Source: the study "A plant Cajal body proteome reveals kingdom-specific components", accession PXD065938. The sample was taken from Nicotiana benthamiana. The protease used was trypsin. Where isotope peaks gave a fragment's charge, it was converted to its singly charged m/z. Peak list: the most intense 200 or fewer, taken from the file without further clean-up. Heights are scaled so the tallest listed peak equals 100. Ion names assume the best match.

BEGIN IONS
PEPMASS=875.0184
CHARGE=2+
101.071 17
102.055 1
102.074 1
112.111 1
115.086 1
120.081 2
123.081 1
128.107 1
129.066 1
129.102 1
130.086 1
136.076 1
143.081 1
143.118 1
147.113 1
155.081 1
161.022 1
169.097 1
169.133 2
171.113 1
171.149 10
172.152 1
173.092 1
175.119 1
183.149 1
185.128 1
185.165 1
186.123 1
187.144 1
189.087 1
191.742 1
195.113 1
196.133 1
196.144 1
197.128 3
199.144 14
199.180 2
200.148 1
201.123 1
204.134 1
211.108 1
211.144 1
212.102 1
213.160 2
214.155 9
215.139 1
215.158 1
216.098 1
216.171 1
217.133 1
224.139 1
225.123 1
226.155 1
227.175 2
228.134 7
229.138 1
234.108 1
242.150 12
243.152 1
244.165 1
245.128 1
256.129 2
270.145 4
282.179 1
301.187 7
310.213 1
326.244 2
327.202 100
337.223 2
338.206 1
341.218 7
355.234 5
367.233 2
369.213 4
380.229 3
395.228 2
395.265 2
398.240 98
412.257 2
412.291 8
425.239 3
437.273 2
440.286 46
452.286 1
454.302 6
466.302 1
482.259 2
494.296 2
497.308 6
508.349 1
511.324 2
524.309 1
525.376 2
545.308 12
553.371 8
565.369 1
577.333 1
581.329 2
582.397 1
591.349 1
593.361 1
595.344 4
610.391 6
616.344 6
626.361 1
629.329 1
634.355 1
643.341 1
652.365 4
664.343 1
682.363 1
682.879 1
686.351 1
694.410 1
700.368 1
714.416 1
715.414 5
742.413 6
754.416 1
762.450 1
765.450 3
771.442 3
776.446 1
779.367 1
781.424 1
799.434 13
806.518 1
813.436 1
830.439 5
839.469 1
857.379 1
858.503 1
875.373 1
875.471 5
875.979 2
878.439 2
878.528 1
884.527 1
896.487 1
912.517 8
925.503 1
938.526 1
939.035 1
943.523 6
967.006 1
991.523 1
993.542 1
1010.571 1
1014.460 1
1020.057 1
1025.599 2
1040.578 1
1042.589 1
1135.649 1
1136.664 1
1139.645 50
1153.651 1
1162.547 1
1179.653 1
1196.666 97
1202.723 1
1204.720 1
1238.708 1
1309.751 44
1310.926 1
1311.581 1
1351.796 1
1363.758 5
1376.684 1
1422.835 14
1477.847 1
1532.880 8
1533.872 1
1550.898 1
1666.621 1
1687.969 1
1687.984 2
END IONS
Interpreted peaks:
| m/z | ion |
|---|---|
| 147.113 | y(1) |
| 204.134 | y(2) |
| 301.187 | y(3) |
| 398.240 | y(4) |
| 545.308 | y(5) |
| 616.344 | y(6) |
| 715.414 | y(7) |
| 830.439 | y(8) |
| 943.523 | y(9) |
| 1042.589 | y(10) |
| 1139.645 | y(11) |
| 1196.666 | y(12) |
| 1309.751 | y(13) |
| 1422.835 | y(14) |
| 1550.898 | y(15) |
| 199.144 | b(2) |
| 327.202 | b(3) |
| 440.286 | b(4) |
| 553.371 | b(5) |
| 610.391 | b(6) |
| 806.518 | b(8) |
| 1204.720 | b(12) |
| 1351.796 | b(13) |
| 129.102 | y(1)-18 |
| 130.086 | y(1)-17 |
| 186.123 | y(2)-18 |
| 380.229 | y(4)-18 |
| 1532.880 | y(15)-18 |
| 593.361 | b(6)-17 |
| 171.149 | a(2) |
| 412.291 | a(4) |
| 525.376 | a(5) |
| 582.397 | a(6) |
| 143.118 | internal IG-28 |
| 155.081 | internal GP |
| 169.133 | internal PV-28 |
| 171.113 | internal IG |
| 185.165 | internal VL-28 |
| 195.113 | internal PP |
| 197.128 | internal PV |
| 199.180 | internal II-28 |
| 213.160 | internal VL |
| 214.155 | internal QI-28 |
| 217.133 | internal FP-28 |
| 227.175 | internal II |
| 228.134 | internal VQ |
| 242.150 | internal QI |
| 245.128 | internal FP |
| 310.213 | internal PVL |
| 341.218 | internal VQI |
| 355.234 | internal QII |
| 367.233 | internal IGPV |
| 412.257 | internal QIIG |
| 425.239 | internal PVLD |
| 454.302 | internal VQII |
| 524.309 | internal PVLDV |
| 595.344 | internal PVLDVA |
| 101.071 | Q immonium |
| 120.081 | F immonium |
| 102.074 | Q immonium iso1 |
| 172.152 | a(2) iso1 |
| 200.148 | b(2) iso1 |
| 215.158 | internal QI-28 iso1 |
| 229.138 | internal VQ iso1 |
| 243.152 | internal QI iso1 |
| 1533.872 | y(15)-18 iso1 |
Assignment: VVQIIGPVLDVAFPPGK
Posterior probability: 99%
Runners-up: none
Elemental formula: C84H137N19O21 | Calculated monoisotopic mass: 1748.0236 Da | Intensity explained: 82% | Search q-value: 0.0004 | Precursor neutral mass: 1748.022 Da